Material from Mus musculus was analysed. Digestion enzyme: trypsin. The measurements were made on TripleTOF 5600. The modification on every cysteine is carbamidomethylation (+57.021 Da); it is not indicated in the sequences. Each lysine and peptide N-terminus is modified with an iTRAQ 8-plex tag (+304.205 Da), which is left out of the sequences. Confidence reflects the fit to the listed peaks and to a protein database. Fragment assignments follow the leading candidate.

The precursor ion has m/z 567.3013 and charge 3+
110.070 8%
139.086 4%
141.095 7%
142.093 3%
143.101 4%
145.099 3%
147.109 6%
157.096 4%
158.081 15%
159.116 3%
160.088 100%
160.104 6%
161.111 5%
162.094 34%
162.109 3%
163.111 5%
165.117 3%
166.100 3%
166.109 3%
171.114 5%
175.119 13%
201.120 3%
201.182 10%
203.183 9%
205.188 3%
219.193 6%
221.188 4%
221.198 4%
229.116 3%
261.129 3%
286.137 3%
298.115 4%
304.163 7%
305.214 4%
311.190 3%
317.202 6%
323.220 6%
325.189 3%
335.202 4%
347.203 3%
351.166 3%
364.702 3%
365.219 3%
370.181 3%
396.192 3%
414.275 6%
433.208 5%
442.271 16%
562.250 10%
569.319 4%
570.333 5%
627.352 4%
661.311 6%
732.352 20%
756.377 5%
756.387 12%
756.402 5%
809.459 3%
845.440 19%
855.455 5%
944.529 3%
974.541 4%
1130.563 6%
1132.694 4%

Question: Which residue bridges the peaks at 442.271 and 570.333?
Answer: Spacing 128.062 -> glutamine (Q), residue mass 128.059.

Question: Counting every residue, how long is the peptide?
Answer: A total of 12 residues.

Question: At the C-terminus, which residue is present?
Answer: Arginine, symbol R.

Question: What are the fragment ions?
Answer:
imm H	110.070
y1	175.119
internal GEV	286.137
y2	304.163
cleaved tag	305.214
b4-NH3 2+	370.181
a1	414.275
y3	433.208
b1	442.271
y4	562.250
b2	570.333
b3	627.352
y5	661.311
y6	732.352
b4	756.387
y7	845.440
b5	855.455
y10	1130.563

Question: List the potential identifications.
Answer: HQGEVLAVEEER (99%)